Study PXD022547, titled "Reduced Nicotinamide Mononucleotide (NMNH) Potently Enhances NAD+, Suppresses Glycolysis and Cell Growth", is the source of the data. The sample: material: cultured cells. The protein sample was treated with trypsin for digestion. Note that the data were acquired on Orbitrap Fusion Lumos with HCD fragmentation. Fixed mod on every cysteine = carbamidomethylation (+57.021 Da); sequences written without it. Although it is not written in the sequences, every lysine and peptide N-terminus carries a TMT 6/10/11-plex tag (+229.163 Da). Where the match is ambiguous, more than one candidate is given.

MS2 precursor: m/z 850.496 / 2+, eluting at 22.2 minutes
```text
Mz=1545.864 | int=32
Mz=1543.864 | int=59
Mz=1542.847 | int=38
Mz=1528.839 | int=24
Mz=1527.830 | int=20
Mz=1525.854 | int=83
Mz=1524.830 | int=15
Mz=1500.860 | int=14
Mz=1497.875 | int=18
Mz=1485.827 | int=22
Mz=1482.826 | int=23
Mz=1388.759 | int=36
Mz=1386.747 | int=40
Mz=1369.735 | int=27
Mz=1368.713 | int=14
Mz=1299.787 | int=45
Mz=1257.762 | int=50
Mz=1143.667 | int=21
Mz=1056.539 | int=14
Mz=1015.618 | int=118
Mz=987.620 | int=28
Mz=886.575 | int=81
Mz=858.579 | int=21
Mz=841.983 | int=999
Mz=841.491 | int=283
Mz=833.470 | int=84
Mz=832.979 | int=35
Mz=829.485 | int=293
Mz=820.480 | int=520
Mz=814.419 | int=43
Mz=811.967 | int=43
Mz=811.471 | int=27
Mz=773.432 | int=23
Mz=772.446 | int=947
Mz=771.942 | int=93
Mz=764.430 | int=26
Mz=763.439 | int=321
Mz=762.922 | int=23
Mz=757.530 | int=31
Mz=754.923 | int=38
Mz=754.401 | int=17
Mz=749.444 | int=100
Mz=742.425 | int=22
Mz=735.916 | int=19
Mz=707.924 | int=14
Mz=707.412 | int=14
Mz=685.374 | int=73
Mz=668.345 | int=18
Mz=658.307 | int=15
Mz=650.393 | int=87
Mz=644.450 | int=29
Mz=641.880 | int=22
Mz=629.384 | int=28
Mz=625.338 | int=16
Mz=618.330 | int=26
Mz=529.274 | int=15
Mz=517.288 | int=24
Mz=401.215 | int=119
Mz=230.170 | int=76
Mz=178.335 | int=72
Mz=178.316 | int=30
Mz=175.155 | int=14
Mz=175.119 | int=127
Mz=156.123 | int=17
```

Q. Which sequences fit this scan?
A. GKLEEQRPER
Reliability: 0.99
Alternatives: none close

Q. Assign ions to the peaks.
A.
  175.12 y1
  230.17 tag ion
  401.22 y3
  641.88 b7-NH3²⁺
  644.45 b2
  650.39 b7²⁺
  668.35 y5-NH3
  685.37 y5
  754.92 b9-NH3²⁺
  757.53 b3
  763.44 b9²⁺
  814.42 y6
  841.49 precursor-H2O²⁺
  841.98 precursor-NH3²⁺
  858.58 a4
  886.58 b4
  987.62 a5
  1015.62 b5
  1056.54 y8
  1143.67 b6
  1299.79 b7

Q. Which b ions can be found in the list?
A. b2, b3, b4, b5, b6, b7 and b9.

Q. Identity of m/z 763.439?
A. That's b9²⁺ at m/z 763.439, in other words the first 9 residues (GKLEEQRPE), charge 2+.